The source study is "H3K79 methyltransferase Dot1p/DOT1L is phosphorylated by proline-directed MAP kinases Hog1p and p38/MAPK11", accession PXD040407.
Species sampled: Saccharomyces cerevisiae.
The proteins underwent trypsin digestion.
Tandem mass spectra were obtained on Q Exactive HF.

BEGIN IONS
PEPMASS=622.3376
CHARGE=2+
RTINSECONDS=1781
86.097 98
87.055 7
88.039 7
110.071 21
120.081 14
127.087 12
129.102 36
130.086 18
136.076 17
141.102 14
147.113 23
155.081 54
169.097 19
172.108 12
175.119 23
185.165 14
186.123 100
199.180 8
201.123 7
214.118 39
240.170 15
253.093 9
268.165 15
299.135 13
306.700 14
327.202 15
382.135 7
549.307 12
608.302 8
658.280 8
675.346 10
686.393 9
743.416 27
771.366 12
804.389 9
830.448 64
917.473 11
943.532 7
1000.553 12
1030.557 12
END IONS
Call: NVLLEHDYLK
Confidence: 99%
Mods: none | Chemical formula: C57H90N14O17 | Calculated monoisotopic mass: 1242.6608 Da | Bond coverage: 5 of 9 | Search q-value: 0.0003 | Protein's organism: Saccharomyces cerevisiae | Measured neutral mass: 1242.661 Da
Interpreted peaks: 147.113 = y1; 675.346 = y5; 804.389 = y6; 917.473 = y7; 1030.557 = y8; 214.118 = b2; 327.202 = b3; 129.102 = y1-H2O; 130.086 = y1-NH3; 87.055 = a1; 186.123 = a2; 253.093 = int(HD); 382.135 = int(EHD); 86.097 = immonium L/I; 88.039 = immonium D; 110.071 = immonium H; 136.076 = immonium Y